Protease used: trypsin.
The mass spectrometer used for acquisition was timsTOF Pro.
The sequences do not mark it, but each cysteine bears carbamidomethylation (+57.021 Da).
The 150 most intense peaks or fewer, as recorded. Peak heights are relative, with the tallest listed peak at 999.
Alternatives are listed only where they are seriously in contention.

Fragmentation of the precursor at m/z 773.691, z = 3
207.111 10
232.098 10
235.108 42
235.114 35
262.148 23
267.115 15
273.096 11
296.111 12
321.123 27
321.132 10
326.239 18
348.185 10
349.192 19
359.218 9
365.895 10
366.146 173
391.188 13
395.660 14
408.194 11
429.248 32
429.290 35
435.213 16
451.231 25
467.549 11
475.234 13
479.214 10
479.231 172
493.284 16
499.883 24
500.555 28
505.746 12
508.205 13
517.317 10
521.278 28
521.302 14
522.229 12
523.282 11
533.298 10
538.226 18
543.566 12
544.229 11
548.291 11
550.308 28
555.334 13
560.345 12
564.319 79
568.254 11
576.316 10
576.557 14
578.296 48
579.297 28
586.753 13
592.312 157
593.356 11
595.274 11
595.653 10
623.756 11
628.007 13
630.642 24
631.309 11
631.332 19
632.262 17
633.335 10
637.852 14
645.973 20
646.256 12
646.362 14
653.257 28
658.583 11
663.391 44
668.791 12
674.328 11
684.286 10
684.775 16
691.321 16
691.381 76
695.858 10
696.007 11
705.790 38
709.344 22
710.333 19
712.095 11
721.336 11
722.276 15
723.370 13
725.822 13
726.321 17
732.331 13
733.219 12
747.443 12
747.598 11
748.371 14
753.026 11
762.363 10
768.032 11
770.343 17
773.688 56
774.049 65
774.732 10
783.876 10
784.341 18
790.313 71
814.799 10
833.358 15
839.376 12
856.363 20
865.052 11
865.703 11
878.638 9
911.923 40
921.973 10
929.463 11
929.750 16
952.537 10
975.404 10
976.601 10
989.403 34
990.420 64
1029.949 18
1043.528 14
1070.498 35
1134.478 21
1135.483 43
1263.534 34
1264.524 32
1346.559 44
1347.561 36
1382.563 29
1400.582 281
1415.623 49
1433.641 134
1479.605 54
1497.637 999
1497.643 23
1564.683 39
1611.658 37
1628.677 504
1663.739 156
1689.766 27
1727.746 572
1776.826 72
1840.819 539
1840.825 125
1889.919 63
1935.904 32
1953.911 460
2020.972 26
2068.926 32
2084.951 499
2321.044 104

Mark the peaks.
262.148 (y2), 391.188 (y3), 538.226 (y4), 653.257 (y5), 790.313 (y6), 395.660 (y6²⁺), 990.420 (y8), 1134.478 (y10), 1263.534 (y11), 632.262 (y11²⁺), 1400.582 (y12), 1497.637 (y13), 1628.677 (y14), 1727.746 (y15), 1840.825 (y16), 1953.911 (y17), 2084.951 (y18), 235.108 (b2), 366.146 (b3), 479.231 (b4), 592.312 (b5), 691.381 (b6), 623.756 (y11-NH3²⁺), 1382.563 (y12-H2O), 1433.641 (y13-CH4SO), 1479.605 (y13-H2O), 1564.683 (y14-CH4SO), 1611.658 (y14-NH3), 1663.739 (y15-CH4SO), 1776.826 (y16-CH4SO), 911.923 (y16-H2O²⁺), 1889.919 (y17-CH4SO), 1935.904 (y17-H2O), 207.111 (a2), 564.319 (a5), 663.391 (a6), 773.688 (precursor³⁺), 408.194 (internal-YML), 521.278 (internal-YMLL)

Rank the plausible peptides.
1. AYMLLVMPHEGSSLHDM[Oxidation]ESR 99%

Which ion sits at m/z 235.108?
The ion b2 accounts for m/z 235.108: the first 2 residues (AY), charge 1+.

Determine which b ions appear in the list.
b2, b3, b4, b5 and b6.

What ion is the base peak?
m/z 1497.637 is y13: the last 13 residues (PHEGSSLHDMESR), charge 1+.

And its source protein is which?
Angiotensinogen (ANGT, B5X4A7, Salmo salar), residues 314 to 333 (not unique: other genes encoding it, 1).